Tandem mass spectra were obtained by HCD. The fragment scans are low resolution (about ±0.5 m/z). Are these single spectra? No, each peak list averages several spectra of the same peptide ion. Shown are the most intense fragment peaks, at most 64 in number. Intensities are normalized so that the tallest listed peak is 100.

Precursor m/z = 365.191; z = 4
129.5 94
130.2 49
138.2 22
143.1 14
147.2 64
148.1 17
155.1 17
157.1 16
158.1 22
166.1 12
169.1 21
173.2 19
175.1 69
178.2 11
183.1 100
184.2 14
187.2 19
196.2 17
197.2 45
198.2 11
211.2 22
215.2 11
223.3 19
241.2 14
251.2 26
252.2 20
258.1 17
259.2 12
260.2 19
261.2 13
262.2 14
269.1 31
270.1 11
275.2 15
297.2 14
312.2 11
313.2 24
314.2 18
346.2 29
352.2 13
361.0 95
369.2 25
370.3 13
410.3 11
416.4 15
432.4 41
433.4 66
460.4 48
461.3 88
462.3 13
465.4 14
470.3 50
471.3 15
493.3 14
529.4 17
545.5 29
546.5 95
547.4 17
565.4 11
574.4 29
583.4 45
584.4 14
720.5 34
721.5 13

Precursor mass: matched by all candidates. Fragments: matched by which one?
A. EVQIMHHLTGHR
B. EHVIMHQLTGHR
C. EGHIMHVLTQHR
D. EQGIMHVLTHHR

Option A: EVQIMHHLTGHR.

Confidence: 99%
Assigned peaks: y1 (175.1); y2 (312.2); y3 (369.2); y5 (583.4); y6 (720.5); b9++ (545.5); y1-NH3 (158.1); b2-H2O (211.2); y4 or b4 (470.3); y5 isotope (584.4); y6 isotope (721.5)